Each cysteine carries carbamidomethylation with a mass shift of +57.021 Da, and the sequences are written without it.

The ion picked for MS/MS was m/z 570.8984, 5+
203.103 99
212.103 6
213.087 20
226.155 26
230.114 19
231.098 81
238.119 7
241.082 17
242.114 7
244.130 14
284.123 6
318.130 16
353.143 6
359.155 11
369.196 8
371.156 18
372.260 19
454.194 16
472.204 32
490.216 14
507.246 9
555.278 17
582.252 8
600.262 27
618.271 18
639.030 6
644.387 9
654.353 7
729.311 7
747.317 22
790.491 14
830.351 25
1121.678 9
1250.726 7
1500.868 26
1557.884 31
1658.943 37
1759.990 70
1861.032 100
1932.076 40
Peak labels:
- 372.260: y3
- 790.491: y6
- 1121.678: y9
- 1250.726: y10
- 1500.868: y12
- 1557.884: y13
- 1658.943: y14
- 1759.990: y15
- 1861.032: y16
- 1932.076: y17
- 231.098: b2
- 318.130: b3
- 490.216: b5
- 618.271: b6
- 747.317: b7
- 213.087: b2-18
- 371.156: b4-18
- 472.204: b5-18
- 600.262: b6-18
- 729.311: b7-18
- 830.351: b8-18
- 203.103: a2
- 212.103: int. TQ-18
- 226.155: int. PK
- 230.114: int. TQ
- 244.130: int. TAA
- 359.155: int. TQE
Candidate: TESATQETAATTTGHLEAFLYRVPKK, probability 0.99
Modifications: none; Formula: C125H200N34O42; Mass error: -0.1 ppm; Matched intensity: 87%; Bond coverage: 15 of 25; Source protein: DUF1428 domain-containing protein (NVIE_014490, A0A060HK66); Observed mass: 2849.456 Da; Order taken from the database: T1-E2, A4-T5, T8-A9, H15-L16, A18-L20, Y21-V23, P24-K26

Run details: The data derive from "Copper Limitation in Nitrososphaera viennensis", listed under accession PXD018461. The biological material was derived from Nitrososphaera viennensis EN76. Digestion of the proteins employed trypsin. Note that the instrument was Q Exactive Plus. Charge deconvolution was applied to those fragments whose charge was readable.